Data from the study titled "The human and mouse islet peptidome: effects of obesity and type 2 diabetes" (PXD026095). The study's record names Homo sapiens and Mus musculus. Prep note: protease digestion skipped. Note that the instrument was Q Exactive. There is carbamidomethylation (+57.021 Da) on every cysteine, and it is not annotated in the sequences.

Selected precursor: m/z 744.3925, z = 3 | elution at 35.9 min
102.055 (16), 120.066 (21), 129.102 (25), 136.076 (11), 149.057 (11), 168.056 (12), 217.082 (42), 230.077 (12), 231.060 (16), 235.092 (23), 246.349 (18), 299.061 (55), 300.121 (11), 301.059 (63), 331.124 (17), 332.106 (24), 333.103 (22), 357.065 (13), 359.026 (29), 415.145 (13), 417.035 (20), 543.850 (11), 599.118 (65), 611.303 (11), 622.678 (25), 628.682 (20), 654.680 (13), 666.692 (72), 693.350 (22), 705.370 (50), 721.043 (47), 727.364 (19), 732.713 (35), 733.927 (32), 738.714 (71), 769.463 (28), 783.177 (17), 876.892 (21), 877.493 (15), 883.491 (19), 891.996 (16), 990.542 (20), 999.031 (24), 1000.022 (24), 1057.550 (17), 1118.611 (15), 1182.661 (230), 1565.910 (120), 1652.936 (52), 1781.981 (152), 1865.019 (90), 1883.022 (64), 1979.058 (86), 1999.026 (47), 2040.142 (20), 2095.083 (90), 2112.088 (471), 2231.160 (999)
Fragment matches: 120.066 y1, 235.092 y2, 1182.661 b10, 733.927 b13++, 1565.910 b14, 1652.936 b15, 1781.981 b16, 1883.022 b17, 999.031 b18++, 2112.088 b19, 102.055 y1-H2O, 217.082 y2-H2O, 331.124 y3-H2O, 332.106 y3-NH3, 1865.019 b17-H2O, 1979.058 b18-H2O, 990.542 b18-NH3++, 2095.083 b19-NH3, 738.714 p-NH3+++, 2231.160 p, 230.077 int. ND
Top candidate: (-17.03)-QKTTTRRIVDGKVVSETNDT, 90%
Modified residues: cyclisation to pyroglutamate on the N-terminus; Theoretical neutral mass: 2230.1553 Da; Mass error: +0.1 ppm; Explained intensity: 74%; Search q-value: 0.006; Protein match: Keratin, type I cytoskeletal 18 (KRT18, P05783); Species: Homo sapiens; Precursor neutral mass: 2230.156 Da